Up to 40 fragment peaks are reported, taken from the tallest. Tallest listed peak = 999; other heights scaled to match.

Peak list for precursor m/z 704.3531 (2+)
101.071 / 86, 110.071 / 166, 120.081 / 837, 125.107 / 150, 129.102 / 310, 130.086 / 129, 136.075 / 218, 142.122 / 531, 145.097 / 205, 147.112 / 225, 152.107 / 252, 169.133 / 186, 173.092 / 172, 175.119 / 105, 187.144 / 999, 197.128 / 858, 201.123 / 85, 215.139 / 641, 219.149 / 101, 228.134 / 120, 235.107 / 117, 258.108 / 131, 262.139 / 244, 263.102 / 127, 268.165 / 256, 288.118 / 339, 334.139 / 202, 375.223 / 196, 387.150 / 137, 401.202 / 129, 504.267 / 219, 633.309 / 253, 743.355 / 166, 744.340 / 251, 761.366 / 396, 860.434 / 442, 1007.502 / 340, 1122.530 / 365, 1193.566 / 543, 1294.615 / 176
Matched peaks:
| m/z | ion |
|---|---|
| 147.112 | y1 |
| 262.139 | y2 |
| 375.223 | y3 |
| 504.267 | y4 |
| 633.309 | y5 |
| 761.366 | y6 |
| 860.434 | y7 |
| 1007.502 | y8 |
| 1122.530 | y9 |
| 1193.566 | y10 |
| 1294.615 | y11 |
| 215.139 | b2 |
| 401.202 | b4 |
| 129.102 | y1-H2O |
| 130.086 | y1-NH3 |
| 743.355 | y6-H2O |
| 744.340 | y6-NH3 |
| 197.128 | b2-H2O |
| 268.165 | b3-H2O |
| 187.144 | a2 |
| 145.097 | TA-CO internal |
| 173.092 | TA internal |
| 228.134 | VQ internal |
| 235.107 | DF-CO internal |
| 258.108 | QE internal |
| 263.102 | DF internal |
| 288.118 | TAD internal |
| 334.139 | ADF internal |
| 387.150 | QEE internal |
| 101.071 | imm. Q |
| 120.081 | imm. F |
Shortlist:
- LTADFVQEELDK 99%
Error: -0.9 ppm
Matched intensity: 84%
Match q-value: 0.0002
Protein match: Chorismate synthase (aroC, A3DDD8)
Location: 50-61

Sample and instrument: Recorded for this sample: organism: SEM1b microbial consortium (Ruminiclostridium thermocellum, Coprothermobacter proteolyticus, Methanothermobacter thermautotrophicus and others); material: cells from culture; medium: spruce cellulose medium; time: 13 h. The digesting enzyme was trypsin. Fragmentation by HCD; spectra measured on Q Exactive.